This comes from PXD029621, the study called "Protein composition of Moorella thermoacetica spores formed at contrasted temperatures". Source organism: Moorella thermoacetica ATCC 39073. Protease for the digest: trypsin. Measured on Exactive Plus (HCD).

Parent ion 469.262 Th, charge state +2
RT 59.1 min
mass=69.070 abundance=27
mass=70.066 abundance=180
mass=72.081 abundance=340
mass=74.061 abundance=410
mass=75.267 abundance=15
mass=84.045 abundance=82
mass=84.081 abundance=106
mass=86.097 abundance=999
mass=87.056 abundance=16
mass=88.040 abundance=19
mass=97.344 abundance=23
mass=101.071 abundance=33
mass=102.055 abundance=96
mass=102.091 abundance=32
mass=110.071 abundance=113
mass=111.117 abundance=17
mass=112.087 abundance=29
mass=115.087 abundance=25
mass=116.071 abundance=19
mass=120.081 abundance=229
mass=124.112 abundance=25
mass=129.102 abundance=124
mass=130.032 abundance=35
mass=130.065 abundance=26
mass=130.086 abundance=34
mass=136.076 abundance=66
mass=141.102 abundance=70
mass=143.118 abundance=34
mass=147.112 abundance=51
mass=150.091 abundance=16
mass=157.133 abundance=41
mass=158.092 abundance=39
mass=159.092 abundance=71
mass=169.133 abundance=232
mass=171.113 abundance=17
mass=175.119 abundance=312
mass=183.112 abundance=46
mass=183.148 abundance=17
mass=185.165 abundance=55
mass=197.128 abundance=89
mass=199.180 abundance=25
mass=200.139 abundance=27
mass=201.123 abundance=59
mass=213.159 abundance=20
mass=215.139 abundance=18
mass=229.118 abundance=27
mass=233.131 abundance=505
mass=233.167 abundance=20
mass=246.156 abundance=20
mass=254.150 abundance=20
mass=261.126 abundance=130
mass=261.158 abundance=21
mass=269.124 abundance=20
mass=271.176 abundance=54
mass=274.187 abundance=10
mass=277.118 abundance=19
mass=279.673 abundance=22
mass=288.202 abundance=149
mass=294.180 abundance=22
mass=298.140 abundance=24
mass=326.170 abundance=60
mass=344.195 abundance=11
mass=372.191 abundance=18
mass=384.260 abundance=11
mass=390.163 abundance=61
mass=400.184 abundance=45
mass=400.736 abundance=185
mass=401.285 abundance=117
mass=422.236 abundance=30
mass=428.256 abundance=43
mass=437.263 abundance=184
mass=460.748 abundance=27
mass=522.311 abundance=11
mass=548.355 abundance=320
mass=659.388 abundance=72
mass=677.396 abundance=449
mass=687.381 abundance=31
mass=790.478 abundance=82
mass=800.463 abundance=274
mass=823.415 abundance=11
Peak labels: 175.119 y(1) +R, 288.202 y(2) +L, 401.285 y(3) +L, 548.355 y(4) +F, 677.396 y(5) +E, 790.478 y(6) +L, 261.126 b(2) +M[Oxidation]L, 158.092 y(1)-NH3, 271.176 y(2)-NH3, 384.260 y(3)-NH3, 659.388 y(5)-H2O, 197.128 b(2)-CH4SO, 326.170 b(3)-CH4SO, 233.131 a(2), 437.263 precursor-CH4SO^2, 460.748 precursor-NH3^2, 261.158 int. FL, 277.118 int. EF, 84.045 imm E-H2O, 86.097 imm L/I, 102.055 imm E, 112.087 imm R-NH3, 120.081 imm F
Candidate: M[Oxidation]LEFLLR [firm, 99%]
Mods: oxidation on M1 | Chemical formula: C43H72N10O11S | Calculated mass: 936.5103 Da | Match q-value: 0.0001 | Observed mass: 936.509 Da | Stretches of unproven order: none